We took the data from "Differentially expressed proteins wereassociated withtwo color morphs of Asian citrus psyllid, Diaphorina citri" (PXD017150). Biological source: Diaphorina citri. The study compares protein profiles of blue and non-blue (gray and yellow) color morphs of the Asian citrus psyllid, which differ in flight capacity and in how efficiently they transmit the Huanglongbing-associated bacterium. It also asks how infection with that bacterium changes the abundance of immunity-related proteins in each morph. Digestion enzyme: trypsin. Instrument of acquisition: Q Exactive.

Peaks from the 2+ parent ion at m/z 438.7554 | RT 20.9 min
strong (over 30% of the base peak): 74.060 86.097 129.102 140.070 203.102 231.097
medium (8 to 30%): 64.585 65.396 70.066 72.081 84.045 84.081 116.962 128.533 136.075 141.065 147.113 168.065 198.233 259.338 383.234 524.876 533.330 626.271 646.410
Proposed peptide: TEITSVVK
Assignment confidence: 0.90
Theoretical neutral mass: 875.4964 Da
Precursor error: -0.2 ppm
Protein: LOW QUALITY PROTEIN: apolipophorins-like (LOC103505251, A0A3Q0IJI9)
Position in protein: 86-93
Protein's organism: Diaphorina citri
Observed mass: 875.496 Da
Residues whose order the peaks leave open: T1-E2, T4-V7
Labelled peaks:
* 72.081 = immonium V
* 74.060 = a1
* 84.045 = immonium E-H2O
* 84.081 = immonium K-NH3
* 86.097 = immonium L/I
* 129.102 = y1-H2O
* 147.113 = y1
* 203.102 = a2
* 231.097 = b2
* 533.330 = y5
* 646.410 = y6